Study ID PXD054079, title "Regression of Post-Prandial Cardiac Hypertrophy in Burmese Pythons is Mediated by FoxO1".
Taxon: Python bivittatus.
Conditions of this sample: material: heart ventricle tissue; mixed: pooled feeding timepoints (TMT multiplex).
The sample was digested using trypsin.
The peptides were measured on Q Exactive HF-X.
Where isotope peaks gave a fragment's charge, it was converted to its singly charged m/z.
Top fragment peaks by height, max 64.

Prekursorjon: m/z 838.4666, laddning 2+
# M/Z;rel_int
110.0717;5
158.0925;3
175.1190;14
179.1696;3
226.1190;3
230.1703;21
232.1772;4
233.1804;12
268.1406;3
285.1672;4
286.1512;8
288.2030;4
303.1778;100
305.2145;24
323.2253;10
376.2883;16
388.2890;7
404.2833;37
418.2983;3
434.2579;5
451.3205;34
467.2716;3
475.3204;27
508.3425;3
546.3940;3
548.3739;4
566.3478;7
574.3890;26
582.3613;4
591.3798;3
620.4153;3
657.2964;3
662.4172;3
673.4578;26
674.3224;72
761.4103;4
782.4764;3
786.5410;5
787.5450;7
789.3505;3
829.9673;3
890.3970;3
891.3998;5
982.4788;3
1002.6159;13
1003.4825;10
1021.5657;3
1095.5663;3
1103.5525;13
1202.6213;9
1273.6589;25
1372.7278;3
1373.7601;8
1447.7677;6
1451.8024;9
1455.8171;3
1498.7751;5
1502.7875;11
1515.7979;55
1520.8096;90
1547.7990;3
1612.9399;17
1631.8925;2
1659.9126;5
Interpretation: [+304.2071]-VAVVITDGQADQR, secure, 99%
Mods: a TMTpro tag on the N-terminus | Calculated mass: 1674.9225 Da | Precursor error: -2.3 ppm | Backbone bonds with an ion: 9 of 12 | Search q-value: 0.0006 | Protein match: Collagen alpha-1(XXVIII) chain (COL28A1, A0A9F5MR46) | Taxon: Python bivittatus | Observed mass: 1674.919 Da
Labelled peaks: y1-NH3 at 158.0925 | y1 at 175.1190 | y2-H2O at 285.1672 | y2-NH3 at 286.1512 | y2 at 303.1778 | whole tag at 305.2145 | a1 at 376.2883 | b1 at 404.2833 | b2 at 475.3204 | a3 at 546.3940 | b3 at 574.3890 | y6-NH3 at 657.2964 | b4 at 673.4578 | y6 at 674.3224 | b5 at 786.5410 | y7 at 789.3505 | y8 at 890.3970 | b7 at 1002.6159 | y9 at 1003.4825 | b11 at 1373.7601